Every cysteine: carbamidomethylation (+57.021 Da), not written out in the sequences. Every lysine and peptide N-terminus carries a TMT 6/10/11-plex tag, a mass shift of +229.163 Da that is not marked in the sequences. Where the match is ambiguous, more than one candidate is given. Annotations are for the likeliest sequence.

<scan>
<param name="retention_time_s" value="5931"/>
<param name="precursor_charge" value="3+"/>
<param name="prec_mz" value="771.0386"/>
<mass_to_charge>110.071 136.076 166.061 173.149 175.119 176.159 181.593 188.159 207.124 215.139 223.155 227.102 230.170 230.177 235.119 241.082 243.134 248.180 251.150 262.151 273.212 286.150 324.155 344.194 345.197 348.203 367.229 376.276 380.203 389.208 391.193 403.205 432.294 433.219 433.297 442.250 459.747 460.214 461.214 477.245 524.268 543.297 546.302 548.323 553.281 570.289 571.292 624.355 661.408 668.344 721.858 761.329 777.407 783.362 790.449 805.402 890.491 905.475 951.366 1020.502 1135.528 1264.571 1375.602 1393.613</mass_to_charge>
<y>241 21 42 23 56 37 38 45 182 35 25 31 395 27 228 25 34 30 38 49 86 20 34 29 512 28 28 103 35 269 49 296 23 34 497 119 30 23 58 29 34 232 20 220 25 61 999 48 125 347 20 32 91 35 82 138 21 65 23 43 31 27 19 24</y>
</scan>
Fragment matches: 110.07 -> imm. H, 207.12 -> int. PH-CO, 215.14 -> int. LE-CO, 223.16 -> int. HL-CO, 227.10 -> int. PE, 230.17 -> intact tag, 235.12 -> int. PH, 243.13 -> int. LE, 251.15 -> int. HL, 324.16 -> int. PEP, 345.20 -> b1+, 348.20 -> int. PHL, 376.28 -> y1+, 403.21 -> b5++, 433.30 -> y2+, 442.25 -> b2+, 459.75 -> b6++, 461.21 -> int. PEPH, 477.25 -> int. EPHL, 524.27 -> b7++, 543.30 -> a3+, 548.32 -> y3+, 553.28 -> b3-H2O+, 571.29 -> b3+, 661.41 -> y4+, 668.34 -> b4+, 761.33 -> b11++, 777.41 -> a5+, 790.45 -> y5+, 805.40 -> b5+, 905.48 -> y6+, 1020.50 -> y7+, 1135.53 -> y8+, 1264.57 -> y9+, 1375.60 -> y10-H2O+, 1393.61 -> y10+
Proposed sequence: DPEPHLEEDDDELDGK
Confidence: secure, 99%
PTMs: only the fixed ones
Elemental formula: C92[13C]8H153N21[15N]2O39
Theoretical neutral mass: 2310.0905 Da
Mass error: +1.5 ppm
Backbone bonds with an ion: 15 of 15
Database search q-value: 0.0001
From protein: Rho GDP-dissociation inhibitor 2 (A0A8D1SBT4)
Measured neutral mass: 2310.094 Da

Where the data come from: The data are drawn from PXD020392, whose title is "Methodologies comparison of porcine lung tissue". Biological source: Sus scrofa domesticus. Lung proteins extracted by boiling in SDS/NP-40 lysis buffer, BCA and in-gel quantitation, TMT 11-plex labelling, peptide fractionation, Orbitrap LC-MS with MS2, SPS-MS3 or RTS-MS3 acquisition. Conditions of this sample: material: lung tissue; tmt mix: control and hydrogen sulfide inhalation lung samples; fraction: fraction 4. The proteins underwent trypsin digestion. Acquisition details: instrument Orbitrap Fusion Lumos, fragmentation HCD.